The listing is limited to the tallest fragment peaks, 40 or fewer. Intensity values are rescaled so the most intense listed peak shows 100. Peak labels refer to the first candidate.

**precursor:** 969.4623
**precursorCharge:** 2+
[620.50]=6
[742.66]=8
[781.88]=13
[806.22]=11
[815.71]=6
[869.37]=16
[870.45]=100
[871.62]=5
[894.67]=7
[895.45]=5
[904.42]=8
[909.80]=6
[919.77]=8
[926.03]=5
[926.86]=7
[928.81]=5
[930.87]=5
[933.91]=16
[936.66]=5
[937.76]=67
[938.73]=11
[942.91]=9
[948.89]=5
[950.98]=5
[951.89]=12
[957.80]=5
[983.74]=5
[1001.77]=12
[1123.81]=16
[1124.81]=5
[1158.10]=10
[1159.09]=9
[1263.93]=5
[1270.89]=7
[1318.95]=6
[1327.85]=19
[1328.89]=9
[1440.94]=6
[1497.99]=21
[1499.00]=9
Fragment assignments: 937.76 y8; 1497.99 y13; 1327.85 y11; 1123.81 y9; 1001.77 b9; 938.73 y8 isotope; 806.22 y14++; 1328.89 y11 isotope; 1499.00 y13 isotope; 919.77 y8-H2O; 904.42 y16++; 1270.89 y10; 1318.95 b12; 620.50 y5; 815.71 b8; 1440.94 y12; 1124.81 y9 isotope; 983.74 b9-H2O
Peptide matches: {"MPVIGLGM(ox)WPGYSQEEK": "99%"}
Monoisotopic mass: 1936.9063 Da
Share of listed intensity explained: 47%
Bonds covered: 9 of 16
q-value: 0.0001
Protein: NADP-dependent oxidoreductase domain-containing protein (SELMODRAFT_441624, D8RLG7)
Protein's organism: Selaginella moellendorffii
Precursor neutral mass: 1936.910 Da

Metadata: Taxonomy: Selaginella moellendorffii. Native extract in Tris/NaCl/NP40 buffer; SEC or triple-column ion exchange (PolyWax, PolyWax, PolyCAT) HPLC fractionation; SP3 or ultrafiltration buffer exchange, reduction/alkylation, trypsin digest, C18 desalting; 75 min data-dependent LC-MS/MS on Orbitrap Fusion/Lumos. Experimental condition: run type: fraction series; material: green tissue; extract: native protein extract, size exclusion chromatography; fraction: SEC fraction 26. Proteolysis: trypsin. Recorded on Orbitrap Fusion Lumos. Low-resolution MS/MS; allow 0.5 m/z on fragment masses.